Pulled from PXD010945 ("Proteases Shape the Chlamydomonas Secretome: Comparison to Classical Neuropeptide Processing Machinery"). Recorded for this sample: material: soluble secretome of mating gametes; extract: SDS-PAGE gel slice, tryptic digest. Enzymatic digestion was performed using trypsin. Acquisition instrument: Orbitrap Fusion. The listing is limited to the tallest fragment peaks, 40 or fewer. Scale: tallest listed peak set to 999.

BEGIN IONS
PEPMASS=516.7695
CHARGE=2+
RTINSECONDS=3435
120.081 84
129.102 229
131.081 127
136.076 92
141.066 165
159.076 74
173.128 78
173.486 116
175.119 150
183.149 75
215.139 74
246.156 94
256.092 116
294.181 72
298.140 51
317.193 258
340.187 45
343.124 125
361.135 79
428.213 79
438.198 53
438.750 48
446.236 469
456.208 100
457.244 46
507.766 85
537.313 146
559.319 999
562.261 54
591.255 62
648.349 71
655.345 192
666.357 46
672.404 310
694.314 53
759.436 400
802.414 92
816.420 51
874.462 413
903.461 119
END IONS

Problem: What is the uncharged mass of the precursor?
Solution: The value is 1031.524 Da, the product of (m/z − 1.00728) and 2.

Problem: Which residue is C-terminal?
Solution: That is arginine (R).

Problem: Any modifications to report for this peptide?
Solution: No.

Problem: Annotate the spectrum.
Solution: 559.319 is y5; 446.236 is y4; 874.462 is y8; 759.436 is y7; 672.404 is y6; 317.193 is y3; 141.066 is b2-H2O; 175.119 is y1; 131.081 is a2; 343.124 is b4-H2O; 256.092 is b3-H2O; 456.208 is b5-H2O; 246.156 is y2; 507.766 is prec-H2O²⁺; 361.135 is b4; 159.076 is b2

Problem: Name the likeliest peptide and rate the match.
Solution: GTDSLLEAAR
Reliability: very high
Alternative assignments: n/a